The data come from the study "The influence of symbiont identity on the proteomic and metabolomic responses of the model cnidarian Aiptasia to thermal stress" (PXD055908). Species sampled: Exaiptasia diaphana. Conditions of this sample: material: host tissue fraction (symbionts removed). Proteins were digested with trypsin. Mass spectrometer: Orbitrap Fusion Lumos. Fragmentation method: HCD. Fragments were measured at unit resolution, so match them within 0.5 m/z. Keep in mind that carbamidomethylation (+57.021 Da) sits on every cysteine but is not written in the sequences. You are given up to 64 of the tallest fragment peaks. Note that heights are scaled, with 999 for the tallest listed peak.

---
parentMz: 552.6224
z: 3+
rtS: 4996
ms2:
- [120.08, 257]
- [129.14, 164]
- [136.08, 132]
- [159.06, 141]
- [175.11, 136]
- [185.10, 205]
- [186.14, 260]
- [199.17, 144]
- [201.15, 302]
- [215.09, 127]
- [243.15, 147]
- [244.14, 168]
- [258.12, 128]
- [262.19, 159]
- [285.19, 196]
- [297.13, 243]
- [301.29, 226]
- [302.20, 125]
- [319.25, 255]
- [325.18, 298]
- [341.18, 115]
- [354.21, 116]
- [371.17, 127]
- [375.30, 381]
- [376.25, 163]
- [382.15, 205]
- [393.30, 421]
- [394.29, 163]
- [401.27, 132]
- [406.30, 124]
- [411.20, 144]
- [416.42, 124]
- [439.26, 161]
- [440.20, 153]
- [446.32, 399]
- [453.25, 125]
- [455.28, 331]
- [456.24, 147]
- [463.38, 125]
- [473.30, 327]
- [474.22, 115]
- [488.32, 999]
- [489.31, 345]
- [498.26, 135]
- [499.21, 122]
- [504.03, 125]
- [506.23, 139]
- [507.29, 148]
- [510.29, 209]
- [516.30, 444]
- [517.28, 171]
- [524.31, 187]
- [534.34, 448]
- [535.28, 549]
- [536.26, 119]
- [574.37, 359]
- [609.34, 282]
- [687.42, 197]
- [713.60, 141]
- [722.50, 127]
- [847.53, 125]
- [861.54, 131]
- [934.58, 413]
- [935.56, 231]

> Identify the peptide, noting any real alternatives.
{"[Gln->pyro-Glu]-QNVGQVISCLQALSR": "very strong, 99%"}

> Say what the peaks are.
y1 = 175.11, y2 = 262.19, y3 = 375.30, y4 = 446.32, y5 = 574.37, y6 = 687.42, y7 = 847.53, y8 = 934.58, y9(2+) = 524.31, b3 = 325.18, b4 = 382.15, b5 = 510.29, b6 = 609.34, b7 = 722.50, y2-H2O = 244.14, a3 = 297.13, a4 = 354.21, y8 13C = 935.56

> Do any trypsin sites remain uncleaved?
Zero missed sites.

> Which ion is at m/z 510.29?
The peak at m/z 510.29 is assigned to b5, which represents the first 5 residues (QNVGQ), charge 1+.